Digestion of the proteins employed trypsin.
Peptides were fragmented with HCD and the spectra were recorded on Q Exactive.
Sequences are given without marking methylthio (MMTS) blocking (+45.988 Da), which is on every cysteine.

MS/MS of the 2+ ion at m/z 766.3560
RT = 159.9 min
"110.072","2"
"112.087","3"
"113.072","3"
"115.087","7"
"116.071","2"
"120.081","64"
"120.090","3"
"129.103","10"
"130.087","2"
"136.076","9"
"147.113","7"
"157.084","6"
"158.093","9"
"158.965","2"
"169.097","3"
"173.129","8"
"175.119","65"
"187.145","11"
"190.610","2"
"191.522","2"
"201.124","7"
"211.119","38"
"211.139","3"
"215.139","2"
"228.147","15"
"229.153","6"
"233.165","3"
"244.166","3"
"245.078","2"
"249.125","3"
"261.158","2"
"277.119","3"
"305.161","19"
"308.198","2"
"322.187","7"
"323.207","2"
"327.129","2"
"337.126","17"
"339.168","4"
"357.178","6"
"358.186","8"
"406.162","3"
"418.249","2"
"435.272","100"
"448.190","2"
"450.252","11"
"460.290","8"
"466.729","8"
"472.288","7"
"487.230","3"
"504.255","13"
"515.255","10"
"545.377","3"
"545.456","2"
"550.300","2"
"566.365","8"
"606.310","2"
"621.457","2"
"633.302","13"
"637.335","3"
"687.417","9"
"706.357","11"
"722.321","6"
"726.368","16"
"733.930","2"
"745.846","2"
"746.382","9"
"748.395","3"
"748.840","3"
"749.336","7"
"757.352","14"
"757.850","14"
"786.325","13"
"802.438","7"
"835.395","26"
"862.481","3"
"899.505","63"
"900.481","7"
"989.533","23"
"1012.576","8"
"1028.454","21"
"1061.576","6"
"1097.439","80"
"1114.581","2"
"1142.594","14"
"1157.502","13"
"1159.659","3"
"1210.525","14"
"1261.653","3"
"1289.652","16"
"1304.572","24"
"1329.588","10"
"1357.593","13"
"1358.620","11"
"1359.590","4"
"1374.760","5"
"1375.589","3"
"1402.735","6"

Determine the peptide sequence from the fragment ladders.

For precursor m/z 766.3560 and charge 2+: neutral mass 1530.697 Da.

The y ladder begins at 19.018 (water plus a proton) and is read from the C-terminus:
y1 175.119: +156.101 = R
y2 322.187: +147.068 = F
y3 435.272: +113.085 = L/I
y4 550.300: +115.028 = D
y5 637.335: +87.035 = S
y6 786.325: +148.990 = C(+45.99)
y8 1028.454: +242.129 = a mass that would fit E + L/I, or K + N
y9 1157.502: +129.048 = E
y10 1304.572: +147.070 = F
Intact peptide (MH+) less the final y ion: 227.13 = a mass that would fit A + R, or L/I + N, or Q + V

Beginning at a proton (1.007), read the b ions from the N-terminus:
b2 228.147: +227.140 = a mass that would fit A + R, or L/I + N, or Q + V
b4 504.255: +276.108 = a mass that would fit E + F
b5 633.302: +129.047 = E
b6 746.382: +113.080 = L/I
b? 1097.439: +351.057 = a gap, not read here
b? 1210.525: +113.086 = L/I
b? 1357.593: +147.068 = F
Gap from the last b ion to MH+ - H2O: 156.10 = R

So far the sequence reads <227.140>FEELCSDLFR, with masses in place of the unread parts. L stands for leucine or isoleucine, which have the same mass.

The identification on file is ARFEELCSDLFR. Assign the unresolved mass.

227.140 = AR (calculated 227.138)
Whole peptide: calculated 1530.696 Da, measured 1530.697.

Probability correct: 99%
Marked peaks:
- Imm-R-NH3, 112.087
- Imm-F, 120.081
- y(1)-NH3, 158.093
- y(1), 175.119
- b(2)-NH3, 211.119
- b(2), 228.147
- int LF-CO, 233.165
- int FE-CO, 249.125
- int LF, 261.158
- int FE, 277.119
- y(2)-NH3, 305.161
- y(2), 322.187
- b(3)-NH3, 358.186
- int FEE, 406.162
- y(3)-NH3, 418.249
- y(3), 435.272
- b(7) 2+, 448.190
- b(4)-NH3, 487.230
- b(4), 504.255
- y(4), 550.300
- b(5), 633.302
- y(5), 637.335
- y(11)-NH3 2+, 722.321
- b(6), 746.382
- precursor-H2O 2+, 757.352
- precursor-NH3 2+, 757.850
- y(6), 786.325
- y(8), 1028.454
- b(9), 1097.439
- y(9), 1157.502
- b(10), 1210.525
- y(10), 1304.572
- b(11), 1357.593